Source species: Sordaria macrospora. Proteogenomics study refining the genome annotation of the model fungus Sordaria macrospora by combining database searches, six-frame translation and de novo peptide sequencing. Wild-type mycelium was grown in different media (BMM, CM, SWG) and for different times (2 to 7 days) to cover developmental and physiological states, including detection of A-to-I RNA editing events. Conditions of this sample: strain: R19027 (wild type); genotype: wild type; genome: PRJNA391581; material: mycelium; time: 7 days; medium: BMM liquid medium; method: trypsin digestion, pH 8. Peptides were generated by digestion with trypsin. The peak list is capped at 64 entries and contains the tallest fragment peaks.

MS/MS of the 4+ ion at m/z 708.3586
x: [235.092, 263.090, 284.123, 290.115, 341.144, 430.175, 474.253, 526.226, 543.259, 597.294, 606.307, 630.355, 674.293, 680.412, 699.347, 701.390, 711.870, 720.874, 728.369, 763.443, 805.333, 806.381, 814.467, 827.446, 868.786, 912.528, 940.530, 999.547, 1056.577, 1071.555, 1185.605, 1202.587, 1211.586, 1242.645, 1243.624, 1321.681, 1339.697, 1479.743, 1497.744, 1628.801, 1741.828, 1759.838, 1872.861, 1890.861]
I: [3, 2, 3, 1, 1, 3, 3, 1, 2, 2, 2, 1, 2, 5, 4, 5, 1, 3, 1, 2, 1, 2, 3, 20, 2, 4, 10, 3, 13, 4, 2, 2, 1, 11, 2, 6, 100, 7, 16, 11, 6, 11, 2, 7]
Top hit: VGLKPGQM(+15.99)IMMMGTPGEGGGAIARPTEK
Assignment confidence: 99%
Other possibilities: none
PTMs: oxidation on M8
Precursor mass error: +1.5 ppm
Bond coverage: 16 of 27
Protein: Ubiquitin carboxyl-terminal hydrolase (SMACR_06800, A0A8S8ZPZ3)
Species: Sordaria macrospora
Assignments:
y14: 1339.697
b8: 827.446
y16: 1497.744
y11: 1056.577
y18: 1759.838
y17: 1628.801
y13: 1242.645
b9: 940.530
y16-H2O: 1479.743
y19: 1890.861
y18-H2O: 1741.828
y14-H2O: 1321.681
b7: 680.412
y6: 701.390
b10: 1071.555
a9: 912.528
y15++: 720.874
y7: 814.467
int(PGQM(+15.99)): 430.175
int(PGE): 284.123
y10: 999.547
y4: 474.253
b8-CH4SO: 763.443
y17-NH3++: 806.381
y12: 1185.605
y19-H2O: 1872.861
int(PGQM(+15.99)IM): 674.293
int(PGQM(+15.99)I): 543.259
b11: 1202.587
y15-H2O++: 711.870
int(MGT): 290.115
y5: 630.355
int(PGEG): 341.144